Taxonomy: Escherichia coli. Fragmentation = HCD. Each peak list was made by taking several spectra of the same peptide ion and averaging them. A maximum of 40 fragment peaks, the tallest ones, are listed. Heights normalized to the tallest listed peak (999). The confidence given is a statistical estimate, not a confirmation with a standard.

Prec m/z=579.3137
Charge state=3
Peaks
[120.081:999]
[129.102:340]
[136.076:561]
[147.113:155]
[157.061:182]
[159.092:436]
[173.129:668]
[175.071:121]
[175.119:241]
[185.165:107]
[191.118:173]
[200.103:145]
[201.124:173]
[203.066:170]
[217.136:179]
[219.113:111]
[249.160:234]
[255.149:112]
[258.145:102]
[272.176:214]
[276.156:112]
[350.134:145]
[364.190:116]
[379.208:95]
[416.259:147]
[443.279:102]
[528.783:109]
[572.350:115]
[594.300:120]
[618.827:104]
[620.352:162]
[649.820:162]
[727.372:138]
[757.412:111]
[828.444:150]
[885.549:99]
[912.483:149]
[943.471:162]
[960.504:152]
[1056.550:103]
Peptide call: SLWLYLAEQKLDEK 90%
PTMs: none
Formula: C81H126N18O24
Theoretical neutral mass: 1734.9192 Da
Matched intensity: 40%
Bond coverage: 5 of 13
Protein's organism: Escherichia coli
Residues the ladder does not order: S1-L2, W3-L4, Y5-L6, A7-D12
Peak identities: a2 at 173.129 | imm Y at 136.076 | imm W at 159.092 | y1-H2O at 129.102 | b2 at 201.124 | y8-NH3 at 943.471 | y1 at 147.113 | y8 at 960.504 | y2 at 276.156 | y9-NH3++ at 528.783 | y10++ at 618.827 | y9-NH3 at 1056.550 | y2-H2O at 258.145